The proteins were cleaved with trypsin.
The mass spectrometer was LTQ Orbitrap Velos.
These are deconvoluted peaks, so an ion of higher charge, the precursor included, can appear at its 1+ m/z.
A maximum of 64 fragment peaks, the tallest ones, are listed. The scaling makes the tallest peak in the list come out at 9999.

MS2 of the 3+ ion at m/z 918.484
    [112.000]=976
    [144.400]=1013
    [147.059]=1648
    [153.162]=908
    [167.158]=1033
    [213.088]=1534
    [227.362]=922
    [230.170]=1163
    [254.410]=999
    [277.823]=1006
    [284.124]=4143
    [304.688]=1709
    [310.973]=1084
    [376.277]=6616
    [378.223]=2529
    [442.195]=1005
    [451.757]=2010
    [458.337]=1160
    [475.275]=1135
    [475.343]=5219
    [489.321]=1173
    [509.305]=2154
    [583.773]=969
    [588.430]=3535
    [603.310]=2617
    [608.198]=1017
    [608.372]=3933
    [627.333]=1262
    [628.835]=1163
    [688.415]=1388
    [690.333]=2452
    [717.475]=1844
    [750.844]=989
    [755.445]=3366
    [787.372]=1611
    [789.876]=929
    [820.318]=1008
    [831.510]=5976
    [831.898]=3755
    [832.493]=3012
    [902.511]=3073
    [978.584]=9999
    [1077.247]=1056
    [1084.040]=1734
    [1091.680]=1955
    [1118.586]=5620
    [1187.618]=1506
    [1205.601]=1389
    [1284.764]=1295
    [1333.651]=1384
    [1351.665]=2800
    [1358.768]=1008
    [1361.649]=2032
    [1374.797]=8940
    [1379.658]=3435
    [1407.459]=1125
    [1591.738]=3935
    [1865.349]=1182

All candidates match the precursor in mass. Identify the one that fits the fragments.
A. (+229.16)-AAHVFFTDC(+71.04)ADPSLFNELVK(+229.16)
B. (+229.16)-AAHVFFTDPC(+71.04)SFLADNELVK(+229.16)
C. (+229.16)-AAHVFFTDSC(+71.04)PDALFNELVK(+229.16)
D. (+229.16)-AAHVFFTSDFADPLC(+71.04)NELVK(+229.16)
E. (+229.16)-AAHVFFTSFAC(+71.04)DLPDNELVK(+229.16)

Answer: C
b and y ions matched in the spectrum: 16 for A, 13 for B, 22 for C, 14 for D and 12 for E.

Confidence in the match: 99%
Peak labels: 978.58 -> y6, 1374.80 -> y10, 376.28 -> y1, 831.51 -> y5, 1118.59 -> b8, 475.34 -> y2, 284.12 -> int. PDA, 1591.74 -> b12, 608.37 -> b4, 831.90 -> b13^2+, 588.43 -> y3, 1379.66 -> b10, 755.45 -> b5, 902.51 -> b6, 1351.67 -> a10, 603.31 -> b9^2+, 378.22 -> b5^2+, 690.33 -> b10^2+, 509.31 -> b3, 1361.65 -> b10-H2O, 451.76 -> b6^2+, 1091.68 -> y7, 717.48 -> y4, 304.69 -> b4^2+, 787.37 -> b12-H2O^2+, 213.09 -> int. PD, 1187.62 -> b9-H2O, 1205.60 -> b9, 230.17 -> cleaved tag